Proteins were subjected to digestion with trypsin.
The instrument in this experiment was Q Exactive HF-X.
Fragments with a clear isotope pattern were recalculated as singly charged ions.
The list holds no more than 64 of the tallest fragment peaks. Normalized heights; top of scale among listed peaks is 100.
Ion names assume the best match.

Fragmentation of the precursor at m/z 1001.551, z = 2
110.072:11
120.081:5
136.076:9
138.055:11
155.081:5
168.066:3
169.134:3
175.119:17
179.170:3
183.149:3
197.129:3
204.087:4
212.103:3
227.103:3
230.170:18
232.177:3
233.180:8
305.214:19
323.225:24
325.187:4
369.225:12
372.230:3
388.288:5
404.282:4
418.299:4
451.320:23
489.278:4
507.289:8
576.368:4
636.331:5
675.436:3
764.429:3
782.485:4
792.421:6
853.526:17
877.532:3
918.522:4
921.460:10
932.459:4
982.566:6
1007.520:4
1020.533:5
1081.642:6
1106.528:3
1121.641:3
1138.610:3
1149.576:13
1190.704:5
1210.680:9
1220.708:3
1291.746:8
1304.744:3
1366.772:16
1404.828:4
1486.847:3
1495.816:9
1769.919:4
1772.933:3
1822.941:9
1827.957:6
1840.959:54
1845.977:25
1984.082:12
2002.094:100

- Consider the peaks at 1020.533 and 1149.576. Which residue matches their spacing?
  Measured gap 129.043 versus residue mass 129.043: a match to glutamate (E).

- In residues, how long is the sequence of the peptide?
  Its length is 15 residues.

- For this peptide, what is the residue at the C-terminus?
  It is arginine (R).

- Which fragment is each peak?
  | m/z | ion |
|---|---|
| 175.119 | y1 +R |
| 853.526 | y8 |
| 982.566 | y9 +E |
| 1081.642 | y10 +V |
| 1210.680 | y11 +E |
| 1366.772 | y13 +GV |
| 1495.816 | y14 +E |
| 507.289 | b1 +[TMTpro]-W[Oxidation] |
| 636.331 | b2 +E |
| 792.421 | b4 +GV |
| 921.460 | b5 +E |
| 1020.533 | b6 +V |
| 1149.576 | b7 +E |
| 1291.746 | y12-H2O |
| 764.429 | a4 |
| 2002.094 | parent |
| 325.187 | int PVQ |
| 305.214 | intact tag |

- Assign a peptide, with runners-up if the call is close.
  [TMTpro]-W[Oxidation]EGVEVEPVQLAVAR
Probability: 0.90

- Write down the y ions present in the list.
  y1, y8, y9, y10, y11, y13 and y14.